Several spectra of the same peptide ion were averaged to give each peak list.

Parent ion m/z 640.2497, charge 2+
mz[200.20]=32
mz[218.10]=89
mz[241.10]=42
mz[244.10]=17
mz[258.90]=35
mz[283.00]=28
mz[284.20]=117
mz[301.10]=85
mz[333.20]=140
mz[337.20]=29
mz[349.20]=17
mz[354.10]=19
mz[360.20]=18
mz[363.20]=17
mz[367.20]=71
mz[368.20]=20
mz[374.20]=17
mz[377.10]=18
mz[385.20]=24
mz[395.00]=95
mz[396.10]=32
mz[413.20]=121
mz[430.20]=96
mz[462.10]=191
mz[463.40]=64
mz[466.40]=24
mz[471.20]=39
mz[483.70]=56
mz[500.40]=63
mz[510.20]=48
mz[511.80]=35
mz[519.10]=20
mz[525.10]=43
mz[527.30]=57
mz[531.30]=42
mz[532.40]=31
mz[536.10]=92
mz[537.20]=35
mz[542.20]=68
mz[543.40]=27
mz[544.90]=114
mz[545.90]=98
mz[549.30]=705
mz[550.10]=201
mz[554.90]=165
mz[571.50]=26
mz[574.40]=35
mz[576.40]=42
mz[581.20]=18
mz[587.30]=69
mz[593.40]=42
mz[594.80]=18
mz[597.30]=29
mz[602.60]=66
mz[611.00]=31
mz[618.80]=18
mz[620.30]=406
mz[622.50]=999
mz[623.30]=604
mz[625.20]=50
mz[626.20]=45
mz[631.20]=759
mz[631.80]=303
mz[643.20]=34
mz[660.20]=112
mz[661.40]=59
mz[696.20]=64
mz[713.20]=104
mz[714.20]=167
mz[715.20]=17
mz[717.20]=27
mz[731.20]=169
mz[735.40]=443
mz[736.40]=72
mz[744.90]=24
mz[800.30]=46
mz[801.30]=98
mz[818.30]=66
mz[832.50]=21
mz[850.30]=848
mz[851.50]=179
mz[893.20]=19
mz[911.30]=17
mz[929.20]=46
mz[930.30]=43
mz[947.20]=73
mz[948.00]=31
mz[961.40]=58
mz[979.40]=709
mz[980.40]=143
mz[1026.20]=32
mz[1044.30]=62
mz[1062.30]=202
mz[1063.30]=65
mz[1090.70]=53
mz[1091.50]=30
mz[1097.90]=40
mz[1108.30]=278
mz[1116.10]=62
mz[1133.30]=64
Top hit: GNEEDDASEDAK
Probability correct: 0.99
Modified residues: none
Elemental formula: C48H74N14O27
Share of listed intensity explained: 60%
Bonds covered: 10 of 11
Species: Schizosaccharomyces pombe
Marked peaks: y2-H2O 200.20, y2 218.10, b3-H2O 283.00, b3-NH3 284.20, b3 301.10, y3 333.20, b4-NH3 413.20, b4 430.20, y4 462.10, y5-H2O 531.30, y5 549.30, y10++ 554.90, y6 620.30, precursor-H2O++ 631.20, b6-NH3 643.20, b6 660.20, b7-H2O 713.20, b7-NH3 714.20, b7-NH3 isotope 715.20, y7-H2O 717.20, b7 731.20, y7 735.40, y7 isotope 736.40, b8-H2O 800.30, b8-NH3 801.30, b8 818.30, y8 850.30, b9-H2O 929.20, b9 947.20, y9-H2O 961.40, y9 979.40, y9 isotope 980.40, b10-H2O 1044.30, b10 1062.30, b10 isotope 1063.30, y10 1108.30, b11 1133.30

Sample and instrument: The analysed material came from Schizosaccharomyces pombe. The method of fragmentation was CID. Low-resolution MS/MS; allow 0.5 m/z on fragment masses.